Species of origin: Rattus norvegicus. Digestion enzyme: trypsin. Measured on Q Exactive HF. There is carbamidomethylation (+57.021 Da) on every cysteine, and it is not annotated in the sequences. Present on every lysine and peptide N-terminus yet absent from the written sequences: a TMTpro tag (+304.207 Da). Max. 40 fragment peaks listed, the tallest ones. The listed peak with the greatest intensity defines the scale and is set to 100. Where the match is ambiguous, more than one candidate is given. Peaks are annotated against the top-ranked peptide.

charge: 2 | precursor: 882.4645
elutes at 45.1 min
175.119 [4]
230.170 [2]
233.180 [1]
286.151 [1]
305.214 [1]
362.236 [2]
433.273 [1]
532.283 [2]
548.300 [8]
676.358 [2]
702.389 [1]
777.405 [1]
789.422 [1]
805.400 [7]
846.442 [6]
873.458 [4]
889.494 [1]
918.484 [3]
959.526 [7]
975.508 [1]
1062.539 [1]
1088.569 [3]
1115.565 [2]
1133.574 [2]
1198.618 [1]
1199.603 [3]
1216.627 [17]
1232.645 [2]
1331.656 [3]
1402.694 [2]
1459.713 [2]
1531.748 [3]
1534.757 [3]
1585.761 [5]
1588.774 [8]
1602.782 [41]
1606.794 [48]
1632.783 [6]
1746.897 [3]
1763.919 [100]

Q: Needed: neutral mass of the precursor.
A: The neutral mass is 1762.914 Da, from (m/z − 1.00728) × 2.

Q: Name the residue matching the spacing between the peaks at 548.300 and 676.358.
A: Measured gap 128.058 versus residue mass 128.059: a match to glutamine (Q).

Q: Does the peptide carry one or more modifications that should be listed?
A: No reportable modification.

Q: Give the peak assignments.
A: 1763.919: parent, 1216.627: y(12), 548.300: b(3), 805.400: b(5), 959.526: y(10), 846.442: y(9), 175.119: y(1), 873.458: parent-18^2+, 918.484: b(6), 1331.656: y(13), 1088.569: y(11), 1199.603: y(12)-17, 1402.694: y(14), 676.358: b(4), 1232.645: b(10), 1133.574: b(9), 362.236: b(1), 1115.565: b(9)-18, 532.283: y(5), 789.422: y(8), 1062.539: b(8), 1198.618: y(12)-18, 777.405: a(5), 702.389: y(7), 433.273: b(2), 975.508: b(7), 286.151: y(2)-17, 305.214: intact tag

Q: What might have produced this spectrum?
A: GADQEIGSAVSAAQR
ID confidence: confident